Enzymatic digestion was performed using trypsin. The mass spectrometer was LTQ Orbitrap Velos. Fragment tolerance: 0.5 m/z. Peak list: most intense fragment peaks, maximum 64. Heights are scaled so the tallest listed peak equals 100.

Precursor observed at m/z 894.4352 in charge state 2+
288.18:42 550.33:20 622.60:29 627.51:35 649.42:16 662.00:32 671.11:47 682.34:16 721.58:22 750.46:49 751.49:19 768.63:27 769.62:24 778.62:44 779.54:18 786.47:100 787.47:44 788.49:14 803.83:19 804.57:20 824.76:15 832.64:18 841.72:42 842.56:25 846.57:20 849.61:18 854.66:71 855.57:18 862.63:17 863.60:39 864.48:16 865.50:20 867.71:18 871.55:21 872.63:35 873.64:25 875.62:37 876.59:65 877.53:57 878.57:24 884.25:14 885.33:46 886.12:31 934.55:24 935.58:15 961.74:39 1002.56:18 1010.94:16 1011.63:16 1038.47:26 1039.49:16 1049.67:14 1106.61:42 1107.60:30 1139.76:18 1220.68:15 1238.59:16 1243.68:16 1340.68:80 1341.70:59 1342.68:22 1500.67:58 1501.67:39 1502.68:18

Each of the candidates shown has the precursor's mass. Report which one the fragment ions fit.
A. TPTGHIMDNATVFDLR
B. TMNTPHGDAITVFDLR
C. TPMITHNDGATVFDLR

Selected: B, TMNTPHGDAITVFDLR.

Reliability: 0.99
Peak identities: y2 = 288.18, y4 = 550.33, y11²⁺ = 622.60, y5 = 649.42, y12²⁺ = 671.11, b6 = 682.34, y13²⁺ = 721.58, y6 = 750.46, y6 iso1 = 751.49, y14²⁺ = 778.62, y7-NH3 = 846.57, y7 = 863.60, y7 iso1 = 864.48, prec-H2O²⁺ = 885.33, y8 = 934.55, y8 iso1 = 935.58, b10 = 1038.47, b10 iso1 = 1039.49, y9 = 1049.67, y10 = 1106.61, y10 iso1 = 1107.60, b12-H2O = 1220.68, b12 = 1238.59, y11 = 1243.68, y12 = 1340.68, y12 iso1 = 1341.70, b14 = 1500.67, b14 iso1 = 1501.67